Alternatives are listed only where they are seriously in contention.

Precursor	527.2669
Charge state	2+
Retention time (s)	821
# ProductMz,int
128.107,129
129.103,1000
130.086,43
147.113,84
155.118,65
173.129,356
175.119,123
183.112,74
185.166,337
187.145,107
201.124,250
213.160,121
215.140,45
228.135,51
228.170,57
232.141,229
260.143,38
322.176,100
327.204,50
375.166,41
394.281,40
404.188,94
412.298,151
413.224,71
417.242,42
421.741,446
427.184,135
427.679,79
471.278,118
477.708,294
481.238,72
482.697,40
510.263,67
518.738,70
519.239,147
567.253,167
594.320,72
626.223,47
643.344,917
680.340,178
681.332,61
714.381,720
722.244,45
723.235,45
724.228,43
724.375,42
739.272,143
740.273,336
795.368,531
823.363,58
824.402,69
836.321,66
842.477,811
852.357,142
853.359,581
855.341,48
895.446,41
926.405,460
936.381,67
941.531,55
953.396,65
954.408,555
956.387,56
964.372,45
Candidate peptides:
1) GTATEIGNYK, probability 0.90
Modifications: none
Precursor mass error: +5.1 ppm
Bond coverage: 5 of 9
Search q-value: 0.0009
Identified fragments: 129.103 is y1-H2O | 130.086 is y1-NH3 | 147.113 is y1 | 481.238 is y4 | 594.320 is y5 | 824.402 is y7 | 895.446 is y8

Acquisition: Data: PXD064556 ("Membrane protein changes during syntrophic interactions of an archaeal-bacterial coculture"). Species listed for the study: Nitratidesulfovibrio vulgaris str. Hildenborough and Methanococcus maripaludis S2. Experimental condition: material: whole cells; medium: CCMA medium, anaerobic, 37 °C; time: stationary phase. Proteins were cut into peptides with trypsin. Spectra were recorded on Orbitrap Exploris 480 using HCD fragmentation.